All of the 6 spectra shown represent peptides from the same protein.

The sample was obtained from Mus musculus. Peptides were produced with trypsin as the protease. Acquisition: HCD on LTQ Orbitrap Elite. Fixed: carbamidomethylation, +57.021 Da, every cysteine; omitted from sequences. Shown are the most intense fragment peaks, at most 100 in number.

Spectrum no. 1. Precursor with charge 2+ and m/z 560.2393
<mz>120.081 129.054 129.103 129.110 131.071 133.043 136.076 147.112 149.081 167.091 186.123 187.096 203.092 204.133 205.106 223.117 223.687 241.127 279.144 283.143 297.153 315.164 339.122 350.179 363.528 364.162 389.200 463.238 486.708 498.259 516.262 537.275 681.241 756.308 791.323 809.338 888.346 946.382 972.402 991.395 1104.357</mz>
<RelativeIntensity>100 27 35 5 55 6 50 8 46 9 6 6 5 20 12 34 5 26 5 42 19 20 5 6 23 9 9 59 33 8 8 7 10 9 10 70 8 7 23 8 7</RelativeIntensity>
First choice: FYCRECGK - 98%
Marked peaks:
* 120.081 = immonium F
* 809.338 = y6
* 136.076 = immonium Y
* 283.143 = a2
* 129.103 = y1-H2O
* 486.708 = y7++
* 972.402 = y7
* 204.133 = y2
* 791.323 = y6-H2O
* 364.162 = y3
* 756.308 = b5
* 147.112 = y1
* 186.123 = y2-H2O
* 133.043 = immonium C(cam)

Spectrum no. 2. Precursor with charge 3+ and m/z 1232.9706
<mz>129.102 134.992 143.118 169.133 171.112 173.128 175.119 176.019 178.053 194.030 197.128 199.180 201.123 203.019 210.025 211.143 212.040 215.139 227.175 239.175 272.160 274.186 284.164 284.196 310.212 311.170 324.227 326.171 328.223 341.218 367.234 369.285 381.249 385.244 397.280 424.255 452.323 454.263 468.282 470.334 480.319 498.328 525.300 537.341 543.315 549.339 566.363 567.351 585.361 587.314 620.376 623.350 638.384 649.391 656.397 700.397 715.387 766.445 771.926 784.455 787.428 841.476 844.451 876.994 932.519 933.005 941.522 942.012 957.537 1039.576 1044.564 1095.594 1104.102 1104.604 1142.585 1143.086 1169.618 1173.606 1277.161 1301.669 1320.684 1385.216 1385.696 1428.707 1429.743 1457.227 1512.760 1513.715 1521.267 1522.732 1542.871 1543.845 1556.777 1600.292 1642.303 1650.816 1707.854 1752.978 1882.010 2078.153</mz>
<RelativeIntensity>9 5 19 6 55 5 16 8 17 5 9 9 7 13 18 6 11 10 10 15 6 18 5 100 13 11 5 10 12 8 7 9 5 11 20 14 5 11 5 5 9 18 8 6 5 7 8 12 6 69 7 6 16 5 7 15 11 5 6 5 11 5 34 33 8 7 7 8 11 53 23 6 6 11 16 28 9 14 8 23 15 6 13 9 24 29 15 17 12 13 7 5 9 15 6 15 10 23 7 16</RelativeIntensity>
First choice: AVLLTSAQGSESSQMEPVEPLLKQESLGSLPSEVR - 99%
Marked peaks:
* 284.196 = b3
* 587.314 = y5
* 171.112 = b2
* 1039.576 = y19++
* 844.451 = y8
* 876.994 = y16++
* 1457.227 = y27++
* 1752.978 = y16
* 1044.564 = y10
* 1301.669 = y12
* 397.280 = b4
* 143.118 = a2
* 274.186 = y2
* 498.328 = b5
* 175.119 = y1
* 638.384 = b7-H2O
* 2078.153 = y19
* 1600.292 = y30++
* 1650.816 = y31++
* 1320.684 = y24++
* 700.397 = y6
* 1173.606 = y11
* 310.212 = int. LLT-H2O
* 567.351 = b6-H2O
* 328.223 = int. LLT
* 1521.267 = y28++
* 787.428 = y7
* 715.387 = y13++
* 957.537 = y9
* 1104.604 = y20++ isotope
* 227.175 = int. LL
* 326.171 = int. EPV
* 215.139 = int. LT
* 1428.707 = y26++
* 199.180 = int. LL-CO
* 369.285 = a4
* 480.319 = b5-H2O
* 1556.777 = y29++
* 197.128 = int. PV
* 1169.618 = y21++
* 1277.161 = y23++
* 932.519 = y17-H2O++
* 941.522 = y17++
* 656.397 = b7
* 201.123 = int. SL
* 933.005 = y17-NH3++
* 1882.010 = y17
* 1642.303 = y31-NH3++
* 585.361 = b6
* 169.133 = int. PV-CO
* 211.143 = int. PL
* 771.926 = y14++
* 1104.102 = y20++
* 1095.594 = y20-NH3++
* 452.323 = int. PLLK
* 173.128 = int. SL-CO
* 784.455 = b8
* 841.476 = b9
* 649.391 = int. PVEPLL
* 470.334 = a5
* 766.445 = b8-H2O
* 324.227 = int. PLL

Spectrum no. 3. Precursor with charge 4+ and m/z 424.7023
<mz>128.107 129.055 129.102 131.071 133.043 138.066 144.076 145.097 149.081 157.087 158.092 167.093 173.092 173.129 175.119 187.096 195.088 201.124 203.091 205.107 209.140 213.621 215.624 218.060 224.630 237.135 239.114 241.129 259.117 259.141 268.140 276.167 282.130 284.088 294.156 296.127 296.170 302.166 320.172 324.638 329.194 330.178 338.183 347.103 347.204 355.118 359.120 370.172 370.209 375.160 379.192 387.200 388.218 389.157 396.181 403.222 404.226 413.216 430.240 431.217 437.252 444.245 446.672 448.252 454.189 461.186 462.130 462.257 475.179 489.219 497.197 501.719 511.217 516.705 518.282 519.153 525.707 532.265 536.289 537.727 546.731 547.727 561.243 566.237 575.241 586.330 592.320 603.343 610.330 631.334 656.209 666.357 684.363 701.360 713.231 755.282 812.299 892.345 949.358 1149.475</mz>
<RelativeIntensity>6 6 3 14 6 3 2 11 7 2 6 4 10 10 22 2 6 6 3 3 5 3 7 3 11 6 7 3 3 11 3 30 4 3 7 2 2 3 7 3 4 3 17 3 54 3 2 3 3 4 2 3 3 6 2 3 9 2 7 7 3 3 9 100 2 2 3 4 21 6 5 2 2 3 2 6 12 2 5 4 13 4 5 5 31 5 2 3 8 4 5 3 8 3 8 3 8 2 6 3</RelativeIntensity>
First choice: VTHVGHCGEDGVTATR - 99%
Marked peaks:
* 448.252 = y4
* 347.204 = y3
* 575.241 = b11++
* 276.167 = y2
* 175.119 = y1
* 338.183 = b3
* 546.731 = b10++
* 224.630 = y4++
* 145.097 = int. TA-CO
* 259.141 = y2-NH3
* 173.092 = int. TA
* 173.129 = a2
* 239.114 = int. TH
* 215.624 = y4-H2O++
* 431.217 = int. HVGH
* 294.156 = int. HVG
* 320.172 = b3-H2O
* 430.240 = y4-H2O
* 201.124 = b2
* 158.092 = y1-NH3
* 195.088 = int. GH
* 133.043 = immonium C(cam)
* 489.219 = b9++
* 237.135 = int. HV
* 586.330 = y6-H2O
* 209.140 = int. HV-CO
* 566.237 = b11-H2O++
* 631.334 = b6
* 329.194 = y3-H2O
* 167.093 = int. GH-CO
* 537.727 = b10-H2O++
* 701.360 = y7-H2O
* 437.252 = b4
* 347.103 = int. CGE
* 1149.475 = b11
* 462.130 = int. CGED
* 218.060 = int. CG
* 355.118 = int. GHC
* 330.178 = y3-NH3
* 359.120 = int. GEDG
* 454.189 = int. VGHC
* 396.181 = b7++

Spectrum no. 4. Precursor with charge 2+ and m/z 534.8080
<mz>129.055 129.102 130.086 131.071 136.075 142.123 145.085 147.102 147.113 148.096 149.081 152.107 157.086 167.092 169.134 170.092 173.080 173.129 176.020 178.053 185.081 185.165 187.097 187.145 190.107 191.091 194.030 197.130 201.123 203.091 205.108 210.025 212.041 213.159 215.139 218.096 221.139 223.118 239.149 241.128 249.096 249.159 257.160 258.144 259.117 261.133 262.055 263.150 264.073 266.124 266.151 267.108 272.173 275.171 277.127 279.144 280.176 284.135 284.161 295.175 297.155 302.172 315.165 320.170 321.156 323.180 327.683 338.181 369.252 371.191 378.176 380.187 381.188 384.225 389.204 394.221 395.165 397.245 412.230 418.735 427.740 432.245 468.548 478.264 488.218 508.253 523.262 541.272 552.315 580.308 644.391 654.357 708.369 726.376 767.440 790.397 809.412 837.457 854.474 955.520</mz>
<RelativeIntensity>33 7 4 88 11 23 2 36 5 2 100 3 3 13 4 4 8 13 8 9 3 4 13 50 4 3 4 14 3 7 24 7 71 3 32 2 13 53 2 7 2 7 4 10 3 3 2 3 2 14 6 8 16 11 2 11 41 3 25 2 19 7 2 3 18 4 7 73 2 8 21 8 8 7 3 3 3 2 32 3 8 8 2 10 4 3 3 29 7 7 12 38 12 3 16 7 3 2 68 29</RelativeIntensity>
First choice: ITSLIEHQK - 99%
Marked peaks:
* 854.474 = y7
* 187.145 = a2
* 654.357 = y5
* 412.230 = y3
* 215.139 = b2
* 955.520 = y8
* 541.272 = y4
* 284.161 = b3-H2O
* 767.440 = y6
* 197.130 = b2-H2O
* 275.171 = y2
* 258.144 = y2-NH3
* 478.264 = y8++
* 427.740 = y7++
* 129.102 = y1-H2O
* 384.225 = y6++
* 302.172 = b3
* 327.683 = y5++
* 147.113 = y1
* 130.086 = y1-NH3
* 257.160 = y2-H2O
* 418.735 = y7-H2O++
* 523.262 = y4-H2O
* 394.221 = y3-H2O
* 395.165 = int. EHQ
* 508.253 = int. IEHQ
* 397.245 = b4-H2O

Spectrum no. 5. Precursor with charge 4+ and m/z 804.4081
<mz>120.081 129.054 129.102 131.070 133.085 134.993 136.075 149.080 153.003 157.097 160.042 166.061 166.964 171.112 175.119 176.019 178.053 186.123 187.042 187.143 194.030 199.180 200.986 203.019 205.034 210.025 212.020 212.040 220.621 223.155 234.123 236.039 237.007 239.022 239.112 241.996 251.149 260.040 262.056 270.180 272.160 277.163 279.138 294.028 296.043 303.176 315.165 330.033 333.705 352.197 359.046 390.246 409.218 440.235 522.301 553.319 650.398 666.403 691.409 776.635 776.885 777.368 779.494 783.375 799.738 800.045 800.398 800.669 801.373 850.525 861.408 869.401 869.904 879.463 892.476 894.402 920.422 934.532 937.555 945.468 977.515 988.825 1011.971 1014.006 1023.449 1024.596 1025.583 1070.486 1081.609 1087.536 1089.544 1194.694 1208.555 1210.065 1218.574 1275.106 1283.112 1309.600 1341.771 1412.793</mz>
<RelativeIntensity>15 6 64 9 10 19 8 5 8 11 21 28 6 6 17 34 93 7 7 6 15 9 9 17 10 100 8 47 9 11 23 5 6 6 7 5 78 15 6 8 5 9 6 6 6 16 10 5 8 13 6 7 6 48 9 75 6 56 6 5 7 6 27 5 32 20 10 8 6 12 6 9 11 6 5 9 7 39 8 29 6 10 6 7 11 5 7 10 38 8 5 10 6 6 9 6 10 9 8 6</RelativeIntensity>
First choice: IHTGLKPYECEECGKAFIGSSALIIHQR - 99%
Marked peaks:
* 251.149 = b2
* 553.319 = y4
* 666.403 = y5
* 440.235 = y3
* 1081.609 = y10
* 779.494 = y6
* 175.119 = y1
* 303.176 = y2
* 120.081 = immonium F
* 352.197 = b3
* 850.525 = y7
* 223.155 = a2
* 1283.112 = y22++
* 988.825 = y26+++
* 1194.694 = y11
* 277.163 = y4++
* 220.621 = y3++
* 1218.574 = b22++
* 522.301 = b5
* 136.075 = immonium Y
* 937.555 = y8
* 333.705 = y5++
* 1341.771 = y12
* 390.246 = y6++
* 1275.106 = b23++
* 409.218 = b4
* 650.398 = b6
* 1412.793 = y13
* 1024.596 = y9
* 272.160 = int. TGL

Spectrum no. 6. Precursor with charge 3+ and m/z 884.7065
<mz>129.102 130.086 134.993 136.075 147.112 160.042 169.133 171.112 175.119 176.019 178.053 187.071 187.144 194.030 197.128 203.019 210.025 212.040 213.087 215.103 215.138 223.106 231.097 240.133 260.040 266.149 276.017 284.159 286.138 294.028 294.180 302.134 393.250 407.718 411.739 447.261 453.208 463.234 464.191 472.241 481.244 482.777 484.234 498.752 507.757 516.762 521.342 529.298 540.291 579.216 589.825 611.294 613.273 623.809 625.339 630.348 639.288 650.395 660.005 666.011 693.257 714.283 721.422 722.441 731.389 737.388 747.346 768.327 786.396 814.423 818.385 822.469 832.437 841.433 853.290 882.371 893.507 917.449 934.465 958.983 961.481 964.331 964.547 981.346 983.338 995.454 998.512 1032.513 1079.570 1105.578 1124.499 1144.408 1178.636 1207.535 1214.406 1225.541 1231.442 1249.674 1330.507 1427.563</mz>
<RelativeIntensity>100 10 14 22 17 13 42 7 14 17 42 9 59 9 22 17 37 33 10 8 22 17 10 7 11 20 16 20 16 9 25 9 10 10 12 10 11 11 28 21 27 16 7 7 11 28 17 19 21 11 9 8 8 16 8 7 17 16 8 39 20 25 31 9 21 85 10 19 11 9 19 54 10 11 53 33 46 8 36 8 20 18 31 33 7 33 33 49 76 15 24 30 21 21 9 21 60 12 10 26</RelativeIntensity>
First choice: VESHWENIETPVSYQCNDCER - 99%
Marked peaks:
* 1231.442 = y9
* 853.290 = y6
* 981.346 = y7
* 882.371 = b7
* 995.454 = b8
* 1144.408 = y8
* 464.191 = y3
* 1427.563 = y11
* 714.283 = y11++
* 1124.499 = b9
* 136.075 = immonium Y
* 1225.541 = b10
* 1207.535 = b10-H2O
* 266.149 = int. PVS-H2O
* 284.159 = int. PVS
* 693.257 = y5
* 768.327 = b6
* 964.331 = y7-NH3
* 639.288 = b5
* 175.119 = y1
* 453.208 = b4
* 579.216 = y4
* 1330.507 = y10
* 1214.406 = y9-NH3
* 613.273 = b10++
* 611.294 = a5

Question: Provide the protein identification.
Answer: Zinc finger protein with KRAB and SCAN domains 3 (Zkscan3, Q91VW9).

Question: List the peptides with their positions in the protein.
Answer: AVLLTSAQGSESSQMEPVEPLLKQESLGSLPSEVR (154-188), VTHVGHCGEDGVTATR (189-204), FYCRECGK (313-320), IHTGLKPYECEECGKAFIGSSALIIHQR (334-361), VESHWENIETPVSYQCNDCER (466-486), ITSLIEHQK (491-499).

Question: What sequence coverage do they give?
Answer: Residue count: 117 covered of 553 total (21%).